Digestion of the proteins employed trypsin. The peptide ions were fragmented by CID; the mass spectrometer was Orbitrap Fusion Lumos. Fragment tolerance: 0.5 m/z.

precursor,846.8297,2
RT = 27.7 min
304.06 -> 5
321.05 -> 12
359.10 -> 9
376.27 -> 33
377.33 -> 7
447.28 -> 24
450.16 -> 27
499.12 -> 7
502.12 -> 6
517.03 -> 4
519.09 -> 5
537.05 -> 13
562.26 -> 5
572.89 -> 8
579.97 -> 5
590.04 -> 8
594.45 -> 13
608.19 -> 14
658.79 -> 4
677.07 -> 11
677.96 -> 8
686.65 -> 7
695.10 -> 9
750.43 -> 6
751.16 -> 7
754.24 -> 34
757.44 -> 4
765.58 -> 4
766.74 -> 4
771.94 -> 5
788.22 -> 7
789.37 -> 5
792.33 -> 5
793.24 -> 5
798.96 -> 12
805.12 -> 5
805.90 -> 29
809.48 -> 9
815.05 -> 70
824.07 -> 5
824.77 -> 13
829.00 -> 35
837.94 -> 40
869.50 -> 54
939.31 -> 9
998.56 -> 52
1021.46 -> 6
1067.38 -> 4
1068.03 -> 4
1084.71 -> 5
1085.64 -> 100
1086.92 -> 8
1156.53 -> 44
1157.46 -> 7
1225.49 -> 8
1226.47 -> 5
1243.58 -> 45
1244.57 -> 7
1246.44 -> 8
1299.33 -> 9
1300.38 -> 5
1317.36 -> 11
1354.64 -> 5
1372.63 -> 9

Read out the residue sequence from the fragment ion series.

The neutral mass calculated from the precursor m/z 846.8297 and charge 2+ is 1691.645 Da.

With water plus a proton (19.018) as the starting point, the y ladder from the C-terminus reads:
y1 376.27: +357.25 = K(+229.16)
y2 447.28: +71.01 = A
y3 594.45: +147.17 = possibly F, or M(+15.99)
y4 754.24: +159.79 = C(+57.02)
y5 869.50: +115.26 = D
y6 998.56: +129.06 = E
y7 1085.64: +87.08 = S
y8 1156.53: +70.89 = A
y9 1243.58: +87.05 = S
y10 1372.63: +129.05 = E
How far from the last y ion to MH+? 320.02 = possibly C(+57.02) + C(+57.02)

b-ion ladder, read starting at the N-terminus, from a single proton (1.007):
b2 321.05: +320.04 = possibly C(+57.02) + C(+57.02)
b3 450.16: +129.11 = E
b4 537.05: +86.89 = S
b5 608.19: +71.14 = A
b6 695.10: +86.91 = S
b8 939.31: +244.21 = a gap that fits D + E, or F + P, or L/I + M, or M(+15.99) + P (order open)
b10 1246.44: +307.13 = a gap that fits C(+57.02) + F, or C(+57.02) + M(+15.99) (order open)
b11 1317.36: +70.92 = A
Step from the final b ion to the whole peptide (MH+ - H2O): 357.28 = K(+229.16)

So far the sequence reads <320.04>ESASEDC(cam)<147.17>AK(tmt), with masses in place of the unread parts.

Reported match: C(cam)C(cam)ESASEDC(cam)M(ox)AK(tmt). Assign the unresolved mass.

320.04 = C(cam)C(cam) (calculated 320.061)
147.17 = M(ox) (calculated 147.035)
Its calculated mass is 1691.646 Da, and the precursor gives 1691.645.

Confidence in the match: 0.99
Labelled peaks:
  376.27 y1+
  447.28 y2+
  594.45 y3+
  754.24 y4+
  869.50 y5+
  998.56 y6+
  1085.64 y7+
  1156.53 y8+
  1243.58 y9+
  1372.63 y10+
  321.05 b2+
  450.16 b3+
  537.05 b4+
  608.19 b5+
  695.10 b6+
  939.31 b8+
  1246.44 b10+
  1317.36 b11+
  1225.49 y9-H2O+
  1354.64 y10-H2O+
  304.06 b2-NH3+
  519.09 b4-H2O+
  590.04 b5-H2O+
  1299.33 b11-H2O+
  837.94 precursor-H2O++
  377.33 y1+ iso1
  1157.46 y8+ iso1
  1244.57 y9+ iso1